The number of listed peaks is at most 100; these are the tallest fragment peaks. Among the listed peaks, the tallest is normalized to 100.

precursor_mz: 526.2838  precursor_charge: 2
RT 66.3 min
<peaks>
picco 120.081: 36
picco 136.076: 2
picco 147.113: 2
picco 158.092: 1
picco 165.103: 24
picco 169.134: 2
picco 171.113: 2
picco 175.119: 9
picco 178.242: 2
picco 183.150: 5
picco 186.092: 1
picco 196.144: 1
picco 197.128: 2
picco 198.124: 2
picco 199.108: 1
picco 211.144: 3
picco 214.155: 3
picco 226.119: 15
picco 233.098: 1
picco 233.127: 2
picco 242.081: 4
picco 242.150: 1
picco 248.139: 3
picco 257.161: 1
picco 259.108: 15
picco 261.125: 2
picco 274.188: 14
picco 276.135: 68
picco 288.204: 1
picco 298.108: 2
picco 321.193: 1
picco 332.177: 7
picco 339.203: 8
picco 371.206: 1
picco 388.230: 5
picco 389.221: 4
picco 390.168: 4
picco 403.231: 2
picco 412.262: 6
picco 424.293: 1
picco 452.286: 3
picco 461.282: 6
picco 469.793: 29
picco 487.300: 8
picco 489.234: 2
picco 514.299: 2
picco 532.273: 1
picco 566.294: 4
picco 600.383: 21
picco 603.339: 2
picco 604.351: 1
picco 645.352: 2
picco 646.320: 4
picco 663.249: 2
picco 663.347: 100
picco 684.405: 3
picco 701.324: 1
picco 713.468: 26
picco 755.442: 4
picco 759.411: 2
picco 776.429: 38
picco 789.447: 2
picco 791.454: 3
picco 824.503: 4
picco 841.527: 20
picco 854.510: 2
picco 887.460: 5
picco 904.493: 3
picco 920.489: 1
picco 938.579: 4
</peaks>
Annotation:
- 175.119: y1
- 274.188: y2
- 403.231: y3
- 566.294: y4
- 663.347: y5
- 332.177: y5^2+
- 776.429: y6
- 904.493: y7
- 276.135: b2
- 389.221: b3
- 158.092: y1-NH3
- 257.161: y2-NH3
- 646.320: y5-NH3
- 759.411: y6-NH3
- 887.460: y7-NH3
- 259.108: b2-NH3
- 371.206: b3-H2O
- 248.139: a2
- 214.155: int QI-CO
- 233.127: int PY-CO
- 242.150: int QI
- 261.125: int PY
- 390.168: int PYE
- 489.234: int PYEV
- 120.081: imm. F
- 136.076: imm. Y
Peptide call: FQIPYEVR [99%]
Mods: none
Elemental formula: C50H74N12O13
Calculated monoisotopic mass: 1050.5498 Da
Explained intensity: 58%
Bonds covered: 7 of 7
Protein match: N5-carboxyaminoimidazole ribonucleotide mutase (purE, Q2RGU0)
Neutral mass: 1050.553 Da
Stretches of unproven order: none
Apparently also in the isolation window: LPQILVNVR (2+, m/z 526.34): b2 211.144, b3 339.203, y3 388.230, b4 452.286, y4 487.300, y5 600.383, y6 713.468, y7 841.527, y8 938.579

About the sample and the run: The sample analysed here came from Moorella thermoacetica ATCC 39073. Proteins extracted with 1% SDS and 8 M urea, sonicated, trypsin digested, C18 spin column cleanup; EASY-nano-LC 1200 coupled to Orbitrap Fusion Lumos, DDA, label-free. Conditions of this sample: strain: ATCC 39073. Digestion protease: trypsin. Instrument and fragmentation method: Orbitrap Fusion Lumos, HCD.